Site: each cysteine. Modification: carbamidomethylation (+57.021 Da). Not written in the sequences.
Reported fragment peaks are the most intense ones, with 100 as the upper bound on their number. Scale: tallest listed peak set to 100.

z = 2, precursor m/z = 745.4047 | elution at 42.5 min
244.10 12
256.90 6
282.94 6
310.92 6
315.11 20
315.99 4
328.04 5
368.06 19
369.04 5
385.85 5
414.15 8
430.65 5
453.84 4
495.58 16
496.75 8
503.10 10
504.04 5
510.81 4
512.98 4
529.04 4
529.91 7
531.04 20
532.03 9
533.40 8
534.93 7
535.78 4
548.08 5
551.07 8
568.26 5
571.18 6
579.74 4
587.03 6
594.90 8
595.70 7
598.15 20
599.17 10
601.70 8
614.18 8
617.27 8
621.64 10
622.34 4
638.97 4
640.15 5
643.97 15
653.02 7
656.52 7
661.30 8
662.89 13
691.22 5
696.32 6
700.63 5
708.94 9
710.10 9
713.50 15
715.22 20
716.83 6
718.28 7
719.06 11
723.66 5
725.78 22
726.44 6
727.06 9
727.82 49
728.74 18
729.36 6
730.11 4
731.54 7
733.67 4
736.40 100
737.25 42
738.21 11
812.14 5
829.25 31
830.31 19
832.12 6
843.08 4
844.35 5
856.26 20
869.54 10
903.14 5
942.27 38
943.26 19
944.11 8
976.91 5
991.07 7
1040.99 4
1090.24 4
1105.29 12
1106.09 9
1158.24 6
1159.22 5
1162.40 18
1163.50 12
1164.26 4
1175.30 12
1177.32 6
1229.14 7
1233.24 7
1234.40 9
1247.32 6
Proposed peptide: QGAAGYINTTVVAPK (99%)
Formula: C66H108N18O21
Precursor mass error: +0.8 ppm
Intensity explained: 41%
Bonds covered: 11 of 14
Stretches of unproven order: Q1-A3, P14-K15
Fragment annotation:
- y2+, 244.10
- y3+, 315.11
- y4+, 414.15
- y5+, 512.98
- y6+, 614.18
- y7+, 715.22
- y8+, 829.25
- y9+, 942.27
- y10+, 1105.29
- y11+, 1162.40
- b3+, 256.90
- b4+, 328.04
- b6+, 548.08
- b7+, 661.30
- b12+, 1175.30
- b4-NH3+, 310.92
- b5-NH3+, 368.06
- b6-NH3+, 531.04
- b7-NH3+ or y13-H2O++, 643.97
- precursor-H2O++, 736.40
- b5-NH3+ isotope, 369.04
- b6-NH3+ isotope, 532.03
- y8+ isotope, 830.31
- y9+ isotope, 943.26
- y10+ isotope, 1106.09
- y11+ isotope, 1163.50

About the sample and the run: Proteins were proteolysed with trypsin. Tandem mass spectra were obtained by CID. Fragments were measured at unit resolution, so match them within 0.5 m/z.